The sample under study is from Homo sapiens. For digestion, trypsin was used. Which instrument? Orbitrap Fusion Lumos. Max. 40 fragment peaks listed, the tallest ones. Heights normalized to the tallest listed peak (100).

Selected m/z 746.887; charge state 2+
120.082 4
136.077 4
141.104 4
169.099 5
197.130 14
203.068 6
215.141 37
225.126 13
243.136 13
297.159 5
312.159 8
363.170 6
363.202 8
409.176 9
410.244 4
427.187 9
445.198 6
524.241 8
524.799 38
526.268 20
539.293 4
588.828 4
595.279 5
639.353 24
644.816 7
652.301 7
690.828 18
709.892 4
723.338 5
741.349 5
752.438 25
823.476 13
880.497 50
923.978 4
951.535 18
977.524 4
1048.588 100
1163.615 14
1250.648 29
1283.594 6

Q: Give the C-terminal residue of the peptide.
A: It is arginine (R).

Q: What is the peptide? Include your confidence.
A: ELSDPAGAIIYTSR
Conf.: very high

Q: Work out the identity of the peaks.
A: {"Imm-Y": 136.077, "internal-PA-CO": 141.104, "internal-PA": 169.099, "internal-SD": 203.068, "a2": 215.141, "b2-H2O": 225.126, "b2": 243.136, "internal-PAGA": 297.159, "b3-H2O": 312.159, "y3": 363.202, "internal-PAGAI": 410.244, "b4-H2O": 427.187, "b4": 445.198, "b5-H2O": 524.241, "y10++": 524.799, "y4": 526.268, "b6-H2O": 595.279, "y5": 639.353, "b7-H2O": 652.301, "b8-H2O": 723.338, "b8": 741.349, "y6": 752.438, "y7": 823.476, "y8": 880.497, "y9": 951.535, "y10": 1048.588, "y11": 1163.615, "y12": 1250.648}

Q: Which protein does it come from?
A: Phosphoribosylformylglycinamidine synthase (PFAS, O15067), residues 528 to 541.